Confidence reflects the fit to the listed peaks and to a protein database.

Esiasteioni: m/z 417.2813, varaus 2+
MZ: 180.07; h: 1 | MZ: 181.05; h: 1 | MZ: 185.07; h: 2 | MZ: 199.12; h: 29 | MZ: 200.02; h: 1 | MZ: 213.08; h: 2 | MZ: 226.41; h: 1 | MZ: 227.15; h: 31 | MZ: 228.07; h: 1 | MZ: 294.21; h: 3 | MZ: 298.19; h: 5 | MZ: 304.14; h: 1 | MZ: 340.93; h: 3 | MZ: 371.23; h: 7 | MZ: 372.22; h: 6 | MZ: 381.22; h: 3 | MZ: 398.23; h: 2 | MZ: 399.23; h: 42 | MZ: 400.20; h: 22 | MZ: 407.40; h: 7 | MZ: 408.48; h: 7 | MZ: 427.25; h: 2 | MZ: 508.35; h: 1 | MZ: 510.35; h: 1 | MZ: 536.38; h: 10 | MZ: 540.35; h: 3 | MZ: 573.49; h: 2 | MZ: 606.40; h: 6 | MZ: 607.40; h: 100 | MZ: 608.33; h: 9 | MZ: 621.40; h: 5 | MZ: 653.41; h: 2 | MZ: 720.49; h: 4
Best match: LLAEILR(+6.02) (favoured); else LLAELLR(+6.02) (outside chance)
Mass alone cannot separate the I and L versions.
Measured neutral mass: 832.548 Da
Fragment assignments (top candidate): y2+ = 294.21, y3+ = 407.40, y4+ = 536.38, y5+ = 607.40, y6+ = 720.49, b2+ = 227.15, b3+ = 298.19, b4+ = 427.25, b5+ = 540.35, b6+ = 653.41, a2+ = 199.12, a4+ = 399.23, y5+ isotope = 608.33

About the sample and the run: The sample was obtained from Homo sapiens. Experimental condition: strain: Flp-In T-REx 293; material: cells; time: 3 h induction. Peptides were generated by digestion with trypsin. Spectrometer: LTQ Orbitrap Elite. Expect fragment mass errors of up to 0.5 m/z.